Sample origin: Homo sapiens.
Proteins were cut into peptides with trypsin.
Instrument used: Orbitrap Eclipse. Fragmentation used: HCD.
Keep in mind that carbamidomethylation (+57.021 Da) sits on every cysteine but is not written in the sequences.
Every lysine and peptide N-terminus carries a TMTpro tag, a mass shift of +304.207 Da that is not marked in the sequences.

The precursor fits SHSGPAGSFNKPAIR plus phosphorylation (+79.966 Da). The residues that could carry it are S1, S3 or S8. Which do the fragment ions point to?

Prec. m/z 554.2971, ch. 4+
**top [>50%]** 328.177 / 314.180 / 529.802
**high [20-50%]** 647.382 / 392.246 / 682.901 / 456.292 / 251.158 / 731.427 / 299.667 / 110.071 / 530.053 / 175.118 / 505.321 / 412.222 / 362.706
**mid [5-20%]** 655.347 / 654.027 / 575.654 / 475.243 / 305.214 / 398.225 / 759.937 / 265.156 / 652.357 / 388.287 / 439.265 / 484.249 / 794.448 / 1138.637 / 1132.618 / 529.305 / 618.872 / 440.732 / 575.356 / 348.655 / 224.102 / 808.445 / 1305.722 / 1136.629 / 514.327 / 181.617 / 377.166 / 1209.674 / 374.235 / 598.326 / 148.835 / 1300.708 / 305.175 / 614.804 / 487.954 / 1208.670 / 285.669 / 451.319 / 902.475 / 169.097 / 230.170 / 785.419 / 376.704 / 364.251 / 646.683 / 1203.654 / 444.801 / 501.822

It is on S3, making the peptide SHS[Phospho]GPAGSFNKPAIR. The observation of b(2)++ at 265.156, b(1) at 392.246 and b(2) at 529.305 is consistent with S3 and inconsistent with S1. The site that agrees with y(9)++ at 647.382, y(10)++ at 682.901 and y(11)++ at 731.427 is S3 and not S8.

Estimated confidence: near certain, 99%
Peak annotations:
328.18: b(4)-H3PO4++
529.80: prec-H3PO4++++
647.38: y(9)++
392.25: b(1)
682.90: y(10)++
456.29: y(4)
731.43: y(11)++
299.67: b(3)-H3PO4++
110.07: Imm-H
530.05: prec-H3PO4++++ M+1
175.12: y(1)
412.22: b(6)-H3PO4++
655.35: b(4)-H3PO4
305.21: whole tag
759.94: y(12)++
265.16: b(2)++
439.27: y(4)-NH3
484.25: b(8)-H3PO4++
794.45: y(13)-H3PO4++
529.31: b(2)
618.87: y(8)++
440.73: b(7)-H3PO4++
575.36: y(7)++
348.66: b(3)++
377.17: b(4)++
598.33: b(3)-H3PO4
614.80: b(10)-H3PO4++
487.95: y(11)+++
169.10: internal PA
376.70: b(5)-H3PO4++
364.25: a(1)
444.80: y(5)++
501.82: y(6)++